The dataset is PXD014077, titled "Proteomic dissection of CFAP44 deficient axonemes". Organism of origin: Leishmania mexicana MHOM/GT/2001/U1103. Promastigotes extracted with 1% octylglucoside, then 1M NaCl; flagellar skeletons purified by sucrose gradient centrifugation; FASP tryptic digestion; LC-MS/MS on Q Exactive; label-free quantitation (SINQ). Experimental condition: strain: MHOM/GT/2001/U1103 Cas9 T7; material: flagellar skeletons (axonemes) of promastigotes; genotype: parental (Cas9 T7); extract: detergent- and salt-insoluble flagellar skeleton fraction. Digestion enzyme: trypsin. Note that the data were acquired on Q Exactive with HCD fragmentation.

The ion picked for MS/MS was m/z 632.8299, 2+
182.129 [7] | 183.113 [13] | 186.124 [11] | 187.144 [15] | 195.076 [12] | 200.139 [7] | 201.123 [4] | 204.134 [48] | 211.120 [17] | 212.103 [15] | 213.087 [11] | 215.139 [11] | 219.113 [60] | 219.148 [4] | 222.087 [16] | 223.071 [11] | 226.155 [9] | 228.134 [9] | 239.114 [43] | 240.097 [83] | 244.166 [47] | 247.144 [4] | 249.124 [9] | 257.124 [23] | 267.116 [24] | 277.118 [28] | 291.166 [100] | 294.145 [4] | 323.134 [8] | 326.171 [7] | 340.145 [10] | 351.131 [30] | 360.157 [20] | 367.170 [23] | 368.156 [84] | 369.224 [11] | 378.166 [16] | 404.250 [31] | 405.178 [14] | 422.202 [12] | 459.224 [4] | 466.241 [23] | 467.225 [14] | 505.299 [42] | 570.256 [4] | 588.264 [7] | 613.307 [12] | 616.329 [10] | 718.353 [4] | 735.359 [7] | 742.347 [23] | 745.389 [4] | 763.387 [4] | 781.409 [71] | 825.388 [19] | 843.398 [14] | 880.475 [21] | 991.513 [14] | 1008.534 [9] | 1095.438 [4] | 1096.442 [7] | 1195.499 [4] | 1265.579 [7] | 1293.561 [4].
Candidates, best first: {"QQQVFETLSGK": 0.99}
Error: -0.5 ppm
Explained intensity: 67%
Cleavages seen: 7 of 10
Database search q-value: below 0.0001
Source protein: T-complex protein 1 subunit epsilon (LMXM_31_1000, E9B2M5)
Position in protein: 497-507
Protein's organism: Leishmania mexicana
Observed mass: 1263.645 Da
Annotation: 204.134 y2+ +GK, 291.166 y3+ +S, 404.250 y4+ +L, 505.299 y5+ +T, 781.409 y7+ +FE, 880.475 y8+ +V, 1008.534 y9+ +Q, 257.124 b2+ +QQ, 186.124 y2-H2O+, 616.329 y6-H2O+, 991.513 y9-NH3+, 239.114 b2-H2O+, 240.097 b2-NH3+, 367.170 b3-H2O+, 368.156 b3-NH3+, 466.241 b4-H2O+, 467.225 b4-NH3+, 613.307 b5-H2O+, 742.347 b6-H2O+, 843.398 b7-H2O+, 183.113 int(LS-H2O), 187.144 int(TL-CO), 200.139 int(QV-CO), 201.123 int(LS), 215.139 int(TL), 219.148 int(VF-CO), 228.134 int(QV), 247.144 int(VF), 249.124 int(FE-CO), 277.118 int(FE), 360.157 int(FET-H2O), 378.166 int(FET)